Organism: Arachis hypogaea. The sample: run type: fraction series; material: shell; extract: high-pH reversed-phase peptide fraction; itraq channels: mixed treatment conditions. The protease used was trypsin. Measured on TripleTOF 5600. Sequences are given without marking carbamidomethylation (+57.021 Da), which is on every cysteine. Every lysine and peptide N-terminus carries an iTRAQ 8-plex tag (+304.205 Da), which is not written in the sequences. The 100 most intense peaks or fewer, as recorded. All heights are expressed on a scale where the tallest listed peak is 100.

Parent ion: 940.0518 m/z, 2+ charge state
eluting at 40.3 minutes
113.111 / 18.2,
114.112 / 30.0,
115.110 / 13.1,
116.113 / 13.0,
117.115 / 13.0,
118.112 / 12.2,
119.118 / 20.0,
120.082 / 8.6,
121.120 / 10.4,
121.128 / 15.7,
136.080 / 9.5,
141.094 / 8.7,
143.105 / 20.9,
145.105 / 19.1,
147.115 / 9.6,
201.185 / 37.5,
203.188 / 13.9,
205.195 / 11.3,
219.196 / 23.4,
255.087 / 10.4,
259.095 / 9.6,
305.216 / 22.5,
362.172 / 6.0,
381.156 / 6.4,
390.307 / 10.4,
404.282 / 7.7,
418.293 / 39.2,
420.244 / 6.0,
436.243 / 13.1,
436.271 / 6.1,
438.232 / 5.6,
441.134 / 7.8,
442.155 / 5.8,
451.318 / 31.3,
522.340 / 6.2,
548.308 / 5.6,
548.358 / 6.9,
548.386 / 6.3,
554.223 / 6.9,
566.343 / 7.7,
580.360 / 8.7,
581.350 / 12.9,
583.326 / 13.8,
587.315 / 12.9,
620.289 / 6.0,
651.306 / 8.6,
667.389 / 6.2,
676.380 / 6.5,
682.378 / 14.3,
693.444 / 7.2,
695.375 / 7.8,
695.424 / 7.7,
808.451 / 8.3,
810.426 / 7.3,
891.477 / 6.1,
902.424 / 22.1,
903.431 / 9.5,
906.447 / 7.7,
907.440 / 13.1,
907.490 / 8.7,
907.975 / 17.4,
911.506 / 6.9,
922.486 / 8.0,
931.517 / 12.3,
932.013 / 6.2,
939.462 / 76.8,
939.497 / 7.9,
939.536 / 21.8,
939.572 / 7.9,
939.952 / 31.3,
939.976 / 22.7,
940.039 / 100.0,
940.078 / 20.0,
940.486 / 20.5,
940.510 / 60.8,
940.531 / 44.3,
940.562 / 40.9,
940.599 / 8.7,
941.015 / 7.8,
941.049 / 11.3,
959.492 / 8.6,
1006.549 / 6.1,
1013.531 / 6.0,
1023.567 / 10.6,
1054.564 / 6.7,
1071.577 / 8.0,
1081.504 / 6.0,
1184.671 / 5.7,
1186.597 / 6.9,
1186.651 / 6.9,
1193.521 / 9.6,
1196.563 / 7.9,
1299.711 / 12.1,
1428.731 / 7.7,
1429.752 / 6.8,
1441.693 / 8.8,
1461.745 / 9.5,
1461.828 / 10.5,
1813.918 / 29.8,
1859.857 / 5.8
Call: IYNLTNYLEK - 0.99
Elemental formula: C73[13C]14H139N19[15N]2O24
Theoretical neutral mass: 1878.0712 Da
Precursor error: +9.5 ppm
Explained intensity: 29%
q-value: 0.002
Measured neutral mass: 1878.089 Da
Order taken from the database: T5-N6
What each peak is:
113.111	reporter ion
114.112	reporter ion
115.110	reporter ion
116.113	reporter ion
117.115	reporter ion
118.112	reporter ion
119.118	reporter ion
121.120	reporter ion
390.307	a1
418.293	b1
451.318	y1
580.360	y2
581.350	b2
693.444	y3
931.517	precursor-NH3 2+
932.013	precursor-NH3 2+ M+1
940.039	precursor 2+
1006.549	b6-NH3
1023.567	b6
1054.564	y6-NH3
1071.577	y6
1184.671	y7
1186.651	b7
1299.711	b8
1428.731	b9